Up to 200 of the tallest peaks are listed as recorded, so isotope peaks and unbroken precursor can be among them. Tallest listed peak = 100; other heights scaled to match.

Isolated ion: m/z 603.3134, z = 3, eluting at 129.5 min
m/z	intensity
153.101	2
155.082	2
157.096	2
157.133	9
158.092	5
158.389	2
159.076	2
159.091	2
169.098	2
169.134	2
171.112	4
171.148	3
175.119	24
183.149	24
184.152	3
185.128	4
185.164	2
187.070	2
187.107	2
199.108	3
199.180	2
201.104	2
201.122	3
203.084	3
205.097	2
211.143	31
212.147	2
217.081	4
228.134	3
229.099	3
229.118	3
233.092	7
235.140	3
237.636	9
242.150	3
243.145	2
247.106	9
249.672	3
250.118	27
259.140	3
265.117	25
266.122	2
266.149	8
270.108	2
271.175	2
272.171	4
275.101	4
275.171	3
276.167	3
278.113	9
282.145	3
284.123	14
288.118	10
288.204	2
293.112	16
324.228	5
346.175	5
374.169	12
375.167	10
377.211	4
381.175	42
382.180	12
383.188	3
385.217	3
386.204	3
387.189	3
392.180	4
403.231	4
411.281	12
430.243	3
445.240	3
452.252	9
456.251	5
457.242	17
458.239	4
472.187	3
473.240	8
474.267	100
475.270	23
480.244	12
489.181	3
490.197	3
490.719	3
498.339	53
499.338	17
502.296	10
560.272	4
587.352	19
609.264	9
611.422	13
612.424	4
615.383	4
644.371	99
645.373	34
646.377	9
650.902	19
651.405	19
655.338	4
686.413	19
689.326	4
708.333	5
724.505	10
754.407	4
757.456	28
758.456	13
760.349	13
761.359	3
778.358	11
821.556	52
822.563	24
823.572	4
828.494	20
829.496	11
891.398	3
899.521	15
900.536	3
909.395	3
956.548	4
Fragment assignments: [(157.133, "int(AL-CO)"), (158.092, "y1-NH3"), (169.098, "int(VS-H2O)"), (171.112, "int(LG)"), (175.119, "y1"), (183.149, "int(IP-CO)"), (184.152, "int(IP-CO) isotope"), (185.128, "int(AL)"), (187.107, "int(VS)"), (199.108, "int(PT)"), (203.084, "int(AM)"), (211.143, "int(IP)"), (212.147, "int(IP) isotope"), (217.081, "int(SE)"), (237.636, "y4++"), (242.150, "int(ALG)"), (259.140, "y2-NH3"), (265.117, "a2"), (266.122, "a2 isotope"), (270.108, "int(SEA-H2O)"), (275.101, "b2-H2O"), (276.167, "y2"), (288.118, "int(SEA)"), (293.112, "b2"), (374.169, "b3-H2O"), (377.211, "y3"), (387.189, "int(VSEA)"), (392.180, "b3"), (456.251, "y4-H2O"), (457.242, "y4-NH3"), (473.240, "b4-H2O"), (474.267, "y4"), (475.270, "y4 isotope"), (560.272, "b5-H2O"), (587.352, "y5"), (644.371, "y6"), (645.373, "y6 isotope"), (646.377, "y6 2nd isotope"), (757.456, "y7"), (758.456, "y7 isotope"), (760.349, "b7-H2O"), (778.358, "b7"), (828.494, "y8"), (829.496, "y8 isotope"), (891.398, "b8-H2O"), (899.521, "y9"), (909.395, "b8")]
Likeliest peptide: EYVVSEAMAALGIPTTR [firm, 99%]
Molecular formula: C79H130N20O26S
Monoisotopic mass: 1806.9186 Da
Error: -0.1 ppm
Protein match: Protein nucleotidyltransferase YdiU (ydiU, Q5LQK9)
Position in protein: 132-148
Probable co-eluting peptide: NYPMPPADVPLIPILR, 3+, precursor 602.67. Ions: b2 278.113, y2 288.204, b3 375.167, y4 498.339, y5 611.422, y6 724.505, y7 821.556

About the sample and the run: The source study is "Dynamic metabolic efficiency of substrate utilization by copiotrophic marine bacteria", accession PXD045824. The study covers Alteromonas macleodii and Ruegeria pomeroyi DSS-3. The sample: strain: DSS-3; material: cells; medium: acetate. Enzymatic digestion was performed using trypsin. Source instrument: Orbitrap Fusion.